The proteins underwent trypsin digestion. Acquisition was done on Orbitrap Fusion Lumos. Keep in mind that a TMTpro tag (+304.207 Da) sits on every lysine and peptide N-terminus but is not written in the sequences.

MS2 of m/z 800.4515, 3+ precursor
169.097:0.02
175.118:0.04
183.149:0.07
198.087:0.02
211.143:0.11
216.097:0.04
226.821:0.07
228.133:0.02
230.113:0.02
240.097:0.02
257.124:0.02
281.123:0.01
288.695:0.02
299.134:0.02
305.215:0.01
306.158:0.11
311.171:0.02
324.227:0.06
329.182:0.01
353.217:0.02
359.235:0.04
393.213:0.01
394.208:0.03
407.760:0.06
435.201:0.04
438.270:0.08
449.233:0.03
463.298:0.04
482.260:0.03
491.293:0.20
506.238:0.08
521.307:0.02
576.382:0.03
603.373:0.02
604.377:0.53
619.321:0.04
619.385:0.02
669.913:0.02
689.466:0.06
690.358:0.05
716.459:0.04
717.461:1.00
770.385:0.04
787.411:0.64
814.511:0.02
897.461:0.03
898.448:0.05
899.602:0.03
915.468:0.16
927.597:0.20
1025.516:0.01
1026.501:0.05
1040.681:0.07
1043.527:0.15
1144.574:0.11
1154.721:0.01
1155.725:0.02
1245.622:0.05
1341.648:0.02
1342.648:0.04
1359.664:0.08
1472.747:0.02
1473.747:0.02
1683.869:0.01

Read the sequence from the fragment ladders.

The precursor is at m/z 800.4515, its charge is 3+, and its neutral mass is 2398.333 Da.

y ladder from the C-terminus, baseline water + proton = 19.018:
y1 175.118: +156.100 = R
y2 306.158: +131.040 = M
y3 435.201: +129.043 = E
y4 506.238: +71.037 = A
y5 619.321: +113.083 = L/I
y6 690.358: +71.037 = A
y7 787.411: +97.053 = P
y8 915.468: +128.057 = Q
y9 1043.527: +128.059 = Q
y10 1144.574: +101.047 = T
y11 1245.622: +101.048 = T
y12 1359.664: +114.042 = N
y13 1472.747: +113.083 = L/I
How far from the last y ion to MH+? 926.59 = a gap, not read here

b ladder as read from the N-terminus, with a proton (1.007) as the base:
b1 491.293: +490.286 = W with the terminal +304.21
b2 604.377: +113.084 = L/I
b3 717.461: +113.084 = L/I
b4 814.511: +97.050 = P
b5 927.597: +113.086 = L/I
b6 1040.681: +113.084 = L/I
b7 1154.721: +114.040 = N

This spectrum was matched to WLIPLLNTTQQPALAEMR, which has a computed mass of 2398.337 Da. The masses do not tell L from I, so that choice is not read from the ladders.

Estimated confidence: 0.99
Peak annotations: 169.097 = internal-PA, 175.118 = y1+, 183.149 = internal-IP-CO, 198.087 = internal-NT-H2O, 211.143 = internal-IP, 216.097 = internal-NT, 228.133 = internal-LN, 230.113 = internal-TQ, 257.124 = internal-QQ, 305.215 = tag ion, 306.158 = y2+, 311.171 = internal-LNT-H2O, 324.227 = internal-LIP, 329.182 = internal-LNT, 353.217 = internal-PALA, 394.208 = y7++, 435.201 = y3+, 438.270 = internal-PLLN, 449.233 = y8-H2O++, 463.298 = a1+, 482.260 = internal-PALAE, 491.293 = b1+, 506.238 = y4+, 576.382 = a2+, 604.377 = b2+, 619.321 = y5+, 689.466 = a3+, 690.358 = y6+, 717.461 = b3+, 770.385 = y7-NH3+, 787.411 = y7+, 814.511 = b4+, 897.461 = y8-H2O+, 898.448 = y8-NH3+, 899.602 = a5+, 915.468 = y8+, 927.597 = b5+, 1025.516 = y9-H2O+, 1026.501 = y9-NH3+, 1040.681 = b6+, 1043.527 = y9+, 1144.574 = y10+, 1154.721 = b7+, 1155.725 = b7+ M+1, 1245.622 = y11+, 1341.648 = y12-H2O+, 1342.648 = y12-NH3+, 1359.664 = y12+, 1472.747 = y13+, 1473.747 = y13+ M+1